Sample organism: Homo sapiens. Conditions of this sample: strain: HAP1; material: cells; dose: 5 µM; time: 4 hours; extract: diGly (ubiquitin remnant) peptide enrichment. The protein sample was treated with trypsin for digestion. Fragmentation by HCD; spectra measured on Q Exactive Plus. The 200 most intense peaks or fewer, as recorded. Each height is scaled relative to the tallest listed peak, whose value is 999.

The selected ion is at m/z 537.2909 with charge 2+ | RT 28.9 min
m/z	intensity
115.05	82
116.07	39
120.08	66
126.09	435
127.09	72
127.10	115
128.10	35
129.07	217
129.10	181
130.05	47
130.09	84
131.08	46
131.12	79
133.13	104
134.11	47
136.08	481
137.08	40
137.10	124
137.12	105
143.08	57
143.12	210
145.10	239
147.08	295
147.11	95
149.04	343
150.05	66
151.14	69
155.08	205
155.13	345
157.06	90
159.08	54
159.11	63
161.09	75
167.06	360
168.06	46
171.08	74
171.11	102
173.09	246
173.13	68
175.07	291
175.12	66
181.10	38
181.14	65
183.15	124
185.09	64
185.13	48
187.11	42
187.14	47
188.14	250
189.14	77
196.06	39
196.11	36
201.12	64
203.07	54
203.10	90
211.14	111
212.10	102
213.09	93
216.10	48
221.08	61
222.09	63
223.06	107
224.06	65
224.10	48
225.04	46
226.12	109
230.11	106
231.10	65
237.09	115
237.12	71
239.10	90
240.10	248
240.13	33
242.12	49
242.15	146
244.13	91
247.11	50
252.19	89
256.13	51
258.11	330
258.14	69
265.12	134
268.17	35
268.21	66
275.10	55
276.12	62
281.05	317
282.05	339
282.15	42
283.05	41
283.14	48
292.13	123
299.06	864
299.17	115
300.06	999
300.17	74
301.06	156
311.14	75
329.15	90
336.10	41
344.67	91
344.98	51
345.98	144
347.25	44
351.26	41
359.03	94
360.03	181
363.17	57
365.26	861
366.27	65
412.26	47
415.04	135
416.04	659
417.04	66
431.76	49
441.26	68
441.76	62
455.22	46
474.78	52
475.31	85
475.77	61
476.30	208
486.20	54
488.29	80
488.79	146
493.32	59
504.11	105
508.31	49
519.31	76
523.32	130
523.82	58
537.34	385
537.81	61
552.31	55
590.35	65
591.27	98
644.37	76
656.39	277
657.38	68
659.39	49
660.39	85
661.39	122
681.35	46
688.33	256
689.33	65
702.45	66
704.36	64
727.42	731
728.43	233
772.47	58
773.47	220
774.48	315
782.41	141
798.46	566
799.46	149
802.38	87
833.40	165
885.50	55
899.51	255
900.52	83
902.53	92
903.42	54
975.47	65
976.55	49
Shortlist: {"SSTAAYQPIK[+8.0142]": "confident, 99%"}
Molecular formula: C41[13C]6H76N10[15N]2O16
Monoisotopic mass: 1072.5644 Da
Precursor mass error: +2.6 ppm
Bonds covered: 8 of 9
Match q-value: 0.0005
Protein: RecQ-like DNA helicase BLM (BLM, P54132)
Position in protein: 579-588
Protein's organism: Homo sapiens
Neutral mass: 1072.567 Da
Stretches of unproven order: none
Fragment matches:
- 155.13: y1
- 268.21: y2
- 365.26: y3
- 493.32: y4
- 656.39: y5
- 727.42: y6
- 798.46: y7
- 899.51: y8
- 175.07: b2
- 276.12: b3
- 137.12: y1-H2O
- 347.25: y3-H2O
- 476.30: y4-NH3
- 441.26: y8-H2O 2+
- 157.06: b2-H2O
- 258.11: b3-H2O
- 329.15: b4-H2O
- 147.08: a2
- 226.12: int TAA-H2O
- 244.13: int TAA
- 363.17: int AYQ
- 136.08: Imm-Y
- 137.08: Imm-Y isotope
- 366.27: y3 isotope
- 441.76: y8-H2O 2+ isotope
- 728.43: y6 isotope
- 799.46: y7 isotope
- 900.52: y8 isotope